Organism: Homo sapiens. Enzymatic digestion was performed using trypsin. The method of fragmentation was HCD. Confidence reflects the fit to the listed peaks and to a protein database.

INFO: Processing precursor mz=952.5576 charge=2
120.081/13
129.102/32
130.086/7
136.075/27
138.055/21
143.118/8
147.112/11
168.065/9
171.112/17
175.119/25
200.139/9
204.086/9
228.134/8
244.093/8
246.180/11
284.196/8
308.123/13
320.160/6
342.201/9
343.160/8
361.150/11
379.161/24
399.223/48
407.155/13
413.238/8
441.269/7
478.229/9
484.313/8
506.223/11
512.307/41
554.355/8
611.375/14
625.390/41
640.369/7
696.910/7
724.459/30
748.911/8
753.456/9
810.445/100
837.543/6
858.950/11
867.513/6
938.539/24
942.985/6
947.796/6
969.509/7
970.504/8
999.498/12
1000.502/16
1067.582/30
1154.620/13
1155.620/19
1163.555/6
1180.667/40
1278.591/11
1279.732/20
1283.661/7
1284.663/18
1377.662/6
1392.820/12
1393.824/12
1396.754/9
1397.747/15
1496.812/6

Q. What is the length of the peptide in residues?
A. 18 amino acid residues.

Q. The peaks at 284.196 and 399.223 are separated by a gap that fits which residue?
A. Subtraction gives 115.027, which matches the residue mass of aspartate (D) (115.027).

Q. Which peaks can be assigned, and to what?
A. a2 = 143.118, b2 = 171.112, y1 = 175.119, b3 = 284.196, int IDI = 342.201, b4 = 399.223, int VIDI = 441.269, a5 = 484.313, b5 = 512.307, b6 = 625.390, y12 2+ = 640.369, y13 2+ = 696.910, b7 = 724.459, y14 2+ = 753.456, y8 = 810.445, b8 = 837.543, y16 2+ = 867.513, y9 = 938.539, y10 = 1067.582, y11 = 1180.667, y12 = 1279.732, y13 = 1392.820, y13 iso1 = 1393.824

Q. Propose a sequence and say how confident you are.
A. {"AVIDILVIEKPGPPSSIR": 0.90}

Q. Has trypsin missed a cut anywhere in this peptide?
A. The peptide contains none.

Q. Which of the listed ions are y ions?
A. y1, y8, y9, y10, y11, y12, y13, y14 and y16.